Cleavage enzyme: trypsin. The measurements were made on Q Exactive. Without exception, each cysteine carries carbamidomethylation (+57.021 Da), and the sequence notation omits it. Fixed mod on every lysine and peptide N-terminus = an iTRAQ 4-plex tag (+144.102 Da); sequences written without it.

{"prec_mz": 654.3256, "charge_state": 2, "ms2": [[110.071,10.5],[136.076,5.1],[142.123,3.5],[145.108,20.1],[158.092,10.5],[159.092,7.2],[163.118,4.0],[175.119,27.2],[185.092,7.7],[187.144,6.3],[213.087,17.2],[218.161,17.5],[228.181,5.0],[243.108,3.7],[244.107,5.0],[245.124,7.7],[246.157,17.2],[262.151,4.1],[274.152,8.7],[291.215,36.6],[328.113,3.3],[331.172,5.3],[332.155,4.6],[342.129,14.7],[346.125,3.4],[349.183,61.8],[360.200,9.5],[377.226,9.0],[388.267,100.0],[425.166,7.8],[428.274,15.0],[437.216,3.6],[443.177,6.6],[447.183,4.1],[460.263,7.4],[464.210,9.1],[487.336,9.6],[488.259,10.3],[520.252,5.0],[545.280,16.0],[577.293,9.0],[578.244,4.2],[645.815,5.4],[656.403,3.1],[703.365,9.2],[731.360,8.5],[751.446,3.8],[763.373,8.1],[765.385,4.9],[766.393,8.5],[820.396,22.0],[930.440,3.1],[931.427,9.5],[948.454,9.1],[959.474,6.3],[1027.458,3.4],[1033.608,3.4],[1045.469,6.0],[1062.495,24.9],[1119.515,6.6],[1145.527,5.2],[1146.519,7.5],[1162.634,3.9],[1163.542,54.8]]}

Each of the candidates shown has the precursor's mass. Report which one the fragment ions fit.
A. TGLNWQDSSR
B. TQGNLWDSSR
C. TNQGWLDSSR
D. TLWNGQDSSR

Selected: C, TNQGWLDSSR. Count the b and y ions that match: 7 for A, 9 for B, 15 for C and 7 for D.

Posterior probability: 99%
Peak annotations:
ion	m/z
y3	349.183
y1	175.119
y9	1062.495
y7	820.396
cleaved tag	145.108
a1	218.161
b1	246.157
b4	545.280
y1-NH3	158.092
b3	488.259
b2	360.200
y8-NH3	931.427
a5	703.365
y4	464.210
y8	948.454
y5	577.293
b5	731.360
y6	763.373
y2-NH3	245.124
a3	460.263
imm(W)	159.092
b7	959.474
y9-NH3	1045.469
prec-NH3²⁺	645.815
y3-H2O	331.172
internal GW	244.107
y3-NH3	332.155
y2	262.151
y4-NH3	447.183
internal NQ	243.108
y8-H2O	930.440